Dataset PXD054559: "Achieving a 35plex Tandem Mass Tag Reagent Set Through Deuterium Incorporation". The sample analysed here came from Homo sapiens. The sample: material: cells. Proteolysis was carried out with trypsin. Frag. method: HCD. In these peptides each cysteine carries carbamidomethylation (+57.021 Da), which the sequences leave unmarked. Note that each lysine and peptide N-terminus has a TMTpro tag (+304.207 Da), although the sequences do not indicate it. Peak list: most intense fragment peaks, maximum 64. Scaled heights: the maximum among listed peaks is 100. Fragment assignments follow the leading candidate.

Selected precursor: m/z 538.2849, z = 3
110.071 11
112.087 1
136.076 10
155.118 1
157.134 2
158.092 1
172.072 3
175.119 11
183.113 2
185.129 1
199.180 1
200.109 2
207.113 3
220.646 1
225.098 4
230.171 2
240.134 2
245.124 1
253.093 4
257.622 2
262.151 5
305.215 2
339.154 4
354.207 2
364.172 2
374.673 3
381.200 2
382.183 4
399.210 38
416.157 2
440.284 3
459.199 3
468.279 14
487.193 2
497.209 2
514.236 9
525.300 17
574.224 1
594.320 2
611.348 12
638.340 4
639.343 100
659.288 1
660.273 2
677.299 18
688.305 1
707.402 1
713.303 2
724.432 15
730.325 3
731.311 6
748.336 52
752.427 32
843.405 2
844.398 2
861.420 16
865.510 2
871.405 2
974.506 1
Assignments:
  175.12 y1 +R
  262.15 y2 +S
  399.21 y3 +H
  200.11 y3^2
  514.24 y4 +D
  257.62 y4^2
  677.30 y5 +Y
  339.15 y5^2
  748.34 y6 +A
  374.67 y6^2
  861.42 y7 +I
  974.51 y8 +I
  468.28 b1 +Y
  525.30 b2 +G
  639.34 b3 +N
  752.43 b4 +I
  865.51 b5 +I
  158.09 y1-NH3
  245.12 y2-NH3
  381.20 y3-H2O
  382.18 y3-NH3
  497.21 y4-NH3
  659.29 y5-H2O
  660.27 y5-NH3
  730.33 y6-H2O
  731.31 y6-NH3
  843.41 y7-H2O
  844.40 y7-NH3
  440.28 a1
  611.35 a3
  724.43 a4
  157.13 internal IA-CO
  172.07 internal GN
  185.13 internal IA
  225.10 internal HS
  253.09 internal DH
  416.16 internal YDH
  487.19 internal AYDH
  110.07 imm(H)
  112.09 imm(R-NH3)
  136.08 imm(Y)
  305.22 intact tag
Potential peptides:
1. YGNIIAYDHSR, firm, 99%
Chemical formula: C66[13C]7H110N18[15N]2O21 | Calculated mass: 1611.8330 Da | Mass error: -0.1 ppm | Matched intensity: 93% | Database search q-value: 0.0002